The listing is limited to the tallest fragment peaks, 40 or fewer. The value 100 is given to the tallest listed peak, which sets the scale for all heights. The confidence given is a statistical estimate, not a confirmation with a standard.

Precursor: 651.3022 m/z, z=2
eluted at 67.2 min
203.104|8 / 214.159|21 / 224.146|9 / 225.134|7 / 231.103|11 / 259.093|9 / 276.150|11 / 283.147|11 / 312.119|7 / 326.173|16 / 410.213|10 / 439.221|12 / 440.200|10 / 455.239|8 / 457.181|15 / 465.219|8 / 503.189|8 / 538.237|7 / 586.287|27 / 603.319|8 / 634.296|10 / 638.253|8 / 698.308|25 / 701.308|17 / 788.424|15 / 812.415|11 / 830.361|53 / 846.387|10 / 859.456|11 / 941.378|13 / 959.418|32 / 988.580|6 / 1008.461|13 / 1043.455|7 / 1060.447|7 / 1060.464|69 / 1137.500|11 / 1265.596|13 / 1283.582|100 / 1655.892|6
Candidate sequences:
* QITEEDFYEK: 99%
Mods: none
Formula: C58H84N12O22
Mass error: +5.8 ppm
Share of listed intensity explained: 36%
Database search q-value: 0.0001
Residues whose order the peaks leave open: Q1-I2, E9-K10
Peak identities: 830.361: y6+; 959.418: y7+; 586.287: y4+; 698.308: b6-H2O+; 214.159: a2+; 701.308: y5+; 326.173: b3-NH3+; 941.378: y7-H2O+; 439.221: y3+; 276.150: y2+; 1060.447: y8+

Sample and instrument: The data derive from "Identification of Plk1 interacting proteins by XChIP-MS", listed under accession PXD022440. Sample source (organism): Xenopus laevis. Sample details: material: chromatin immunoprecipitate from sperm nuclei replicated in egg extract; extract: formaldehyde cross-linked chromatin immunoprecipitation, in-gel tryptic digest. Cleavage enzyme: trypsin. Acquisition instrument: TripleTOF 4600.